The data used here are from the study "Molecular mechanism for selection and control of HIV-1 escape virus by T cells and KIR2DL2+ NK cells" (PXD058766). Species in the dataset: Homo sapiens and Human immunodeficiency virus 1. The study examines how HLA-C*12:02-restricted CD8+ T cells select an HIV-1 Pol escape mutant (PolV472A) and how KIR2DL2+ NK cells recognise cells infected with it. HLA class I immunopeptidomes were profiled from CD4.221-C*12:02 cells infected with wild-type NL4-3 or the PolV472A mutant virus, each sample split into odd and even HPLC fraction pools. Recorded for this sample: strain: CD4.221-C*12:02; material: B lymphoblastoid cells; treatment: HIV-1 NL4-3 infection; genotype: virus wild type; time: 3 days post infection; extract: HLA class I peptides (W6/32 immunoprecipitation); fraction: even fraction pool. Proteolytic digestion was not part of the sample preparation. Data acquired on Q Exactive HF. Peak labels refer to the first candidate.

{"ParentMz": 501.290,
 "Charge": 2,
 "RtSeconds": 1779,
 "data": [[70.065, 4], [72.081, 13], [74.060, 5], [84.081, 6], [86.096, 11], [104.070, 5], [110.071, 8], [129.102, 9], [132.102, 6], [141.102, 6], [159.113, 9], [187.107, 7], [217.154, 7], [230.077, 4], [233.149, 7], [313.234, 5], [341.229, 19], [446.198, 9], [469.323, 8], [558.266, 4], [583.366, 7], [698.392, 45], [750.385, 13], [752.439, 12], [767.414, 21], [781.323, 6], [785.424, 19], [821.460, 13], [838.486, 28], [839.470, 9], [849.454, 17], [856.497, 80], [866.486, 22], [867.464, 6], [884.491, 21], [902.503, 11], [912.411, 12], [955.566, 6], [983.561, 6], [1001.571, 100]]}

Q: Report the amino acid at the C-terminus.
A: V = valine.

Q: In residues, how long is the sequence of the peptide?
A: It has 9 residues.

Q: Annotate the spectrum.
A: y2 +VV (217.154), b3 +RAI (341.229), b4 +K (469.323), b5 +N (583.366), b6 +D (698.392), b7 +S (785.424), b8 +V (884.491), b7-H2O (767.414), b8-H2O (866.486), b8-NH3 (867.464), a3 (313.234), a8 (856.497), parent (1001.571), Imm-V (72.081), Imm-K-NH3 (84.081), Imm-L/I (86.096)

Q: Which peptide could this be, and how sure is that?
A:
- RAIKNDSVV (confidence 0.99)

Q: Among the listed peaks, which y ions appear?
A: y2.

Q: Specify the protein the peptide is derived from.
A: T-complex protein 1 subunit eta (CCT7, Q99832, Homo sapiens), residues 398 to 406.

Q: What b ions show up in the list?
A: b3, b4, b5, b6, b7 and b8.